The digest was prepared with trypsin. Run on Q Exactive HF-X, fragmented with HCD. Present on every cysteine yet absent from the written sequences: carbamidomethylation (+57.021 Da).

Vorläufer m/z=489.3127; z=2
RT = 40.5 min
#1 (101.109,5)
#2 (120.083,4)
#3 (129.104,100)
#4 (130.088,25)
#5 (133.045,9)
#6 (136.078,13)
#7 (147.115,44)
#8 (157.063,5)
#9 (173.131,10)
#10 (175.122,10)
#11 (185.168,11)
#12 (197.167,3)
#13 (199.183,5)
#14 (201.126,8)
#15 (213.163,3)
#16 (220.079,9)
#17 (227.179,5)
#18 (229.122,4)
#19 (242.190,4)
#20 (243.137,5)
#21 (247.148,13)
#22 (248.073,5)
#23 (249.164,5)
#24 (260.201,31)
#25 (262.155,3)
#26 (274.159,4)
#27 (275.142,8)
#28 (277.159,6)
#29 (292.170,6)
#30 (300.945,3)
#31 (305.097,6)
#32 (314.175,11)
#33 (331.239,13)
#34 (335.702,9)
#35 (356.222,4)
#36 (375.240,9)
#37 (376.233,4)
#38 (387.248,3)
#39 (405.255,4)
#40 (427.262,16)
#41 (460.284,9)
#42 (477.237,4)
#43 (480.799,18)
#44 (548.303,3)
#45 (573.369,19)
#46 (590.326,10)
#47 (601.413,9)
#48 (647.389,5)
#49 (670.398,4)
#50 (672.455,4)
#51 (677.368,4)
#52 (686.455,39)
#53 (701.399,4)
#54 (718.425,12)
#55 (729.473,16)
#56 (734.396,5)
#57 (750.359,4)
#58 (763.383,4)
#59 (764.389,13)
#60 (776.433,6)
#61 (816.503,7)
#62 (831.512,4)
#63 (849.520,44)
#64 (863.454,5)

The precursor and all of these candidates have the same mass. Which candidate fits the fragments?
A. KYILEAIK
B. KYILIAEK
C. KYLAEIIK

Answer: A

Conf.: 0.85
Could also be: KYILEALK [0.15]
Explained peaks under the best match:
147.12  y1
260.20  y2
331.24  y3
460.28  y4
573.37  y5
686.46  y6
849.52  y7
292.17  b2
405.26  b3
647.39  b5
718.43  b6
831.51  b7
129.10  y1-H2O
130.09  y1-NH3
242.19  y2-H2O
274.16  b2-H2O
275.14  b2-NH3
387.25  b3-H2O
701.40  b6-NH3
101.11  a1
480.80  p-NH3++
199.18  internal IL-CO
227.18  internal IL
243.14  internal LE
249.16  internal YI-CO
277.16  internal YI
314.18  internal LEA
356.22  internal ILE
427.26  internal ILEA
136.08  imm(Y)